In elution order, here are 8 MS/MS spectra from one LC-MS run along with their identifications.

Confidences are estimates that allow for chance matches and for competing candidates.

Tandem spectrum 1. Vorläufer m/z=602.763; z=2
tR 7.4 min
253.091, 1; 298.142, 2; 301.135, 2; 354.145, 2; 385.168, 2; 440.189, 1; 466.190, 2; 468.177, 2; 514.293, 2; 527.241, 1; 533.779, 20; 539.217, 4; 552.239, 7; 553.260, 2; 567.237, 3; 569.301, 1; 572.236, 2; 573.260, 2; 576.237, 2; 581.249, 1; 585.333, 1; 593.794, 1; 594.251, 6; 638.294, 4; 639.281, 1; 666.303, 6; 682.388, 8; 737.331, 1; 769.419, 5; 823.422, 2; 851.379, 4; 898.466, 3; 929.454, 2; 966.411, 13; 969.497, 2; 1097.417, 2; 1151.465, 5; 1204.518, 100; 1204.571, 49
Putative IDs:
1. THDNAVTMC[+57.0215]R (99%)
Explained peaks:
1204.518	precursor
966.411	y8
552.239	y9^2
594.251	precursor-NH3^2
666.303	y5
851.379	y7
638.294	b6
539.217	b5
567.237	y4
466.190	y3
468.177	b4
354.145	b3
440.189	a4
737.331	y6

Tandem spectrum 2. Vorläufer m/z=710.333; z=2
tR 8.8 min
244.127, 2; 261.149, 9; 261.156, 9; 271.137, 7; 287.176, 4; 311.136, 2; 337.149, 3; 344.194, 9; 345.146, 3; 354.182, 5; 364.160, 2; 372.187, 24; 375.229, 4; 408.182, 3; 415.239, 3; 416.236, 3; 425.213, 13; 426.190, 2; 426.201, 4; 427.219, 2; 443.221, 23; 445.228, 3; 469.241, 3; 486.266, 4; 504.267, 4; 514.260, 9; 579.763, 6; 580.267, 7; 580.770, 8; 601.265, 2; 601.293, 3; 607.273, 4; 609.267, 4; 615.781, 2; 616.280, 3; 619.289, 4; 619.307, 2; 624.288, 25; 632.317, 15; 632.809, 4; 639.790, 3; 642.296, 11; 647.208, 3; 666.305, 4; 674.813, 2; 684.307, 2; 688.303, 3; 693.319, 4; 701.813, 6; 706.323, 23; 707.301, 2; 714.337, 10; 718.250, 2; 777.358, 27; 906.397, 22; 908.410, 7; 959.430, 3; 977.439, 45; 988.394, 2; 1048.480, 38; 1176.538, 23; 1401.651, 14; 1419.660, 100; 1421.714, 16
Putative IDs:
1. ATAQAAEASDEDLK (99%)
Explained peaks:
1419.660	precursor
977.439	y9
1048.480	y10
777.358	y7
624.288	y12^2
372.187	b4
443.221	b5
706.323	y6
1176.538	y11
906.397	y8
425.213	b5-H2O
714.337	b8
514.260	b6
344.194	a4
580.770	y11-NH3^2 isotope
580.267	y11-NH3^2
271.137	AQA internal
579.763	y11-H2O^2
701.813	precursor-NH3^2
354.182	b4-H2O
504.267	y4
619.289	y5
486.266	a6
666.305	y13-NH3^2
426.201	b5-NH3
375.229	y3
688.303	y6-H2O
616.280	y12-NH3^2 isotope
959.430	y9-H2O
244.127	b3
615.781	y12-NH3^2
674.813	y13^2

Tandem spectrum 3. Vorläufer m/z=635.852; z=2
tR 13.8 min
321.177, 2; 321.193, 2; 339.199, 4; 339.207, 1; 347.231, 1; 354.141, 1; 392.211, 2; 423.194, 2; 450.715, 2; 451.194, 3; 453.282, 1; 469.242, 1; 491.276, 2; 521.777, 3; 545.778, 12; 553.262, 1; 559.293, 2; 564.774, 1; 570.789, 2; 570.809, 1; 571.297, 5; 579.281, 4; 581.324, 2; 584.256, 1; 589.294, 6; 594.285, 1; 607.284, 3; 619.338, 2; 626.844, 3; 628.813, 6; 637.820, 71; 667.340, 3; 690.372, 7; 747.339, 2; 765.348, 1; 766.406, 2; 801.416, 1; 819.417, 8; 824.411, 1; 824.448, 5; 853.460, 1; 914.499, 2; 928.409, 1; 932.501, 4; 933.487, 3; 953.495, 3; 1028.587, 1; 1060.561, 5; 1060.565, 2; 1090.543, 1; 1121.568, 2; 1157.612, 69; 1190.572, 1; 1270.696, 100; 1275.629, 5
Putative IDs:
1. IPQLEAQVASSK (99%)
Explained peaks:
1270.696	precursor
1157.612	y11
819.417	y8
690.372	y7
932.501	y9
339.199	b3
521.777	y10-H2O^2
667.340	PQLEAQ internal
626.844	precursor-H2O^2
933.487	b9-NH3
581.324	b5
570.789	y11-NH3^2
321.193	b3-H2O
1060.565	y10
619.338	y6
914.499	y9-H2O
392.211	y4
491.276	y5
321.177	y3
801.416	y8-H2O

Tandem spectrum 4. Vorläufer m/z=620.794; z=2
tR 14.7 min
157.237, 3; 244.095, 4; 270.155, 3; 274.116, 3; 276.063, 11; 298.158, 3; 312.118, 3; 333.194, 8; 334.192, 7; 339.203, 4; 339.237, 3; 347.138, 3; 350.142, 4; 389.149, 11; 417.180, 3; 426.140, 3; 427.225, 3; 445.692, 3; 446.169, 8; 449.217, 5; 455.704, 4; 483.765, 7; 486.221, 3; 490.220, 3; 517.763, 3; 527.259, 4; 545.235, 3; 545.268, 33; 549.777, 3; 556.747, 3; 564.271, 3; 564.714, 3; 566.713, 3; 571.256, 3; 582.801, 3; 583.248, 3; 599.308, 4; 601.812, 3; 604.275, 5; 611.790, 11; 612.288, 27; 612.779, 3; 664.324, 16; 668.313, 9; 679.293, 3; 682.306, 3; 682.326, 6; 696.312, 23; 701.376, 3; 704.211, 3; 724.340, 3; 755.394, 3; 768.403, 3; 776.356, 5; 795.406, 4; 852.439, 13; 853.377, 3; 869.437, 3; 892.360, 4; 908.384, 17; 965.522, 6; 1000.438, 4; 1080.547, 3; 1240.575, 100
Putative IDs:
1. C[+57.0215]DLGIHPDWK (99%)
Explained peaks:
1240.575	precursor
545.268	y4
612.288	precursor-NH3^2
696.312	b6
908.384	b8
664.324	y5-H2O
852.439	y7
389.149	b3
276.063	b2
611.790	precursor-H2O^2
668.313	a6
333.194	y2
446.169	b4
682.326	y5
965.522	y8
795.406	y6
527.259	y4-H2O
350.142	HPD internal
1080.547	y9
445.692	b8-H2O^2

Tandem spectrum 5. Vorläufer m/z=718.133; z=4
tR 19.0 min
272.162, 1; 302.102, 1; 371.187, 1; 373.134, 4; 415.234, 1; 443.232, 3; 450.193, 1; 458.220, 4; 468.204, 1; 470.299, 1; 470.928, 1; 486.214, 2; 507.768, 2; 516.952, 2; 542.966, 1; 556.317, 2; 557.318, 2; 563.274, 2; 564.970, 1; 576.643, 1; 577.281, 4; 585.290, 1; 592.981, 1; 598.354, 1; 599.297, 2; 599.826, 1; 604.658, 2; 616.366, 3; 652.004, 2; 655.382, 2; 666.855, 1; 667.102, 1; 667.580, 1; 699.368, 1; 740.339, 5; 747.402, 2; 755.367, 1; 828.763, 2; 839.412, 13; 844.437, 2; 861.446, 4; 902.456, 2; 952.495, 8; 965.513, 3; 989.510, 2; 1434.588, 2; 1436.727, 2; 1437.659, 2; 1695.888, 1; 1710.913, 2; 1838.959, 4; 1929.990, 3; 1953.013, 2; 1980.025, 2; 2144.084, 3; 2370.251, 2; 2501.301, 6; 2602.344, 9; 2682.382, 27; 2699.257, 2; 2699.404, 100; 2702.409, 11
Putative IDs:
1. GIPTMILVDKDGKPIQSSQNMEQLVK (90%)
Explained peaks:
2699.404	y24
2682.382	y24-NH3
2602.344	y23
2501.301	y22
458.220	VDKD internal
861.446	y7
2144.084	y19
443.232	IPTM internal
616.366	y5
965.513	y17^2
1929.990	y17
747.402	y6
2370.251	y21
655.382	PTMILV internal
556.317	PTMIL internal
844.437	y7-NH3
989.510	y8
598.354	y5-H2O
470.299	y4-NH3

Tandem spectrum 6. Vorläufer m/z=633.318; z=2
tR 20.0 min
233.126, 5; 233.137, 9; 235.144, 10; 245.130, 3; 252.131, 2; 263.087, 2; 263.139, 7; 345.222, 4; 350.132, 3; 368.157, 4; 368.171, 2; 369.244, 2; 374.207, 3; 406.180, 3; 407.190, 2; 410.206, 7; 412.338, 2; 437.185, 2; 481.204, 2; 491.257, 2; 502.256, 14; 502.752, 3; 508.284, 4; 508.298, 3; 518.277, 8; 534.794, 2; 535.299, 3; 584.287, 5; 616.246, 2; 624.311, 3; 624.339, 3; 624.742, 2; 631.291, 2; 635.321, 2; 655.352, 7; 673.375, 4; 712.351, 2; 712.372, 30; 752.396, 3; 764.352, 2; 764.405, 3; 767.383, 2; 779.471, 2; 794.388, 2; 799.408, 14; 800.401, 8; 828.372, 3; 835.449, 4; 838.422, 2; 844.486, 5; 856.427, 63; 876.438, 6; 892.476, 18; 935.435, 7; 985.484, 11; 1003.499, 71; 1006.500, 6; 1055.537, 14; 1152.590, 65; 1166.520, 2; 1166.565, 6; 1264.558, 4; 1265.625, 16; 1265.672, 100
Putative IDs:
1. VYFGSGFYGIR (99%)
Explained peaks:
1003.499	y9
856.427	y8
712.372	y6
1265.625	precursor
502.256	y9^2
799.408	y7
985.484	y9-H2O
235.144	a2
410.206	b3
263.139	b2
655.352	y5
1166.565	y10
368.157	YFG internal
508.284	y4
345.222	y3
245.130	b2-H2O
624.311	precursor-H2O^2
838.422	y8-H2O
491.257	y4-NH3

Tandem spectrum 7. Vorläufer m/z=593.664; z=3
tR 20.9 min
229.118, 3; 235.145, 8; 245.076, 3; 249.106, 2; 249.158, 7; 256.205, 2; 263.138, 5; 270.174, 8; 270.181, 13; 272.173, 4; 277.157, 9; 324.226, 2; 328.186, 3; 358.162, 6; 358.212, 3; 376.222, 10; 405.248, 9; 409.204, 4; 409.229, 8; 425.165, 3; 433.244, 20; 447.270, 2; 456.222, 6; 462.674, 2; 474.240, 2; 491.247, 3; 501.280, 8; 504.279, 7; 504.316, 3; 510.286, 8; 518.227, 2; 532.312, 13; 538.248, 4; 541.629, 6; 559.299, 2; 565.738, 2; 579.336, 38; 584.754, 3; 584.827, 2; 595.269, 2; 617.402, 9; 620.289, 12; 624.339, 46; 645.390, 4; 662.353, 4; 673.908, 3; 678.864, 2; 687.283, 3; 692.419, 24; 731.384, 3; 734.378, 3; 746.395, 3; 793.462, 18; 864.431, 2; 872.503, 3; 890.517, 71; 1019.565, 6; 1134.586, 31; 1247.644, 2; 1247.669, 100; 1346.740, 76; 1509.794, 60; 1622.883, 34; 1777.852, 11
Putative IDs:
1. GVLYVLDEPTIGLHPR (99%)
Explained peaks:
1247.669	y11
1346.740	y12
890.517	y8
1509.794	y13
624.339	y11^2
579.336	y5
1622.883	y14
1134.586	y10
692.419	y6
433.244	b4
793.462	y7
270.181	b3
532.312	b5
376.222	VLY internal
405.248	a4
617.402	a6
409.229	y3
235.145	YV-CO internal
501.280	y9-H2O^2
510.286	y9^2
1019.565	y9
358.162	LDE internal
263.138	YV internal
645.390	b6
272.173	y2
229.118	LD internal
504.316	a5
328.186	VLD internal
872.503	y8-H2O
491.247	YVLD internal
746.395	y13-H2O^2
245.076	DE internal

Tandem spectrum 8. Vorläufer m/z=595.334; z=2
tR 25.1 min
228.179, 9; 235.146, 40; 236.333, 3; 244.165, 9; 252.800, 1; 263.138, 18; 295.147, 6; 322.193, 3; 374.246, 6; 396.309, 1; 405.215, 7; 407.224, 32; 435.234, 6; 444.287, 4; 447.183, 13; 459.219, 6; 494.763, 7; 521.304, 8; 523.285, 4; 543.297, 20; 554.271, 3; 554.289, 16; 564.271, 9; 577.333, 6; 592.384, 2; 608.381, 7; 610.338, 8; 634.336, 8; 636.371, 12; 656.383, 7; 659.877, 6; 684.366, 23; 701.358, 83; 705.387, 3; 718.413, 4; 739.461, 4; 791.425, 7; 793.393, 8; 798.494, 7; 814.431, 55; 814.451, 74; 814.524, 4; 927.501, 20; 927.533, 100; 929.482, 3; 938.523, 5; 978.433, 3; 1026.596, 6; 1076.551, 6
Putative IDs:
1. YVILFFYPK (99%)
Explained peaks:
927.533	y7
701.358	y5
814.451	y6
235.146	a2
407.224	y3
263.138	b2
554.289	y4
636.371	b5
244.165	y2
608.381	a5
1026.596	y8

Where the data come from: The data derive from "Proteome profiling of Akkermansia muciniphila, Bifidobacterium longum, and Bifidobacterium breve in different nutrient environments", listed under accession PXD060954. Organism of origin: Akkermansia muciniphila ATCC BAA-835. Sample details: strain: ATCC BAA-835; treatment: monoculture; medium: BHI base medium; material: cell pellet; time: 24 h. The proteins were cleaved with trypsin. Spectrometer: timsTOF Pro.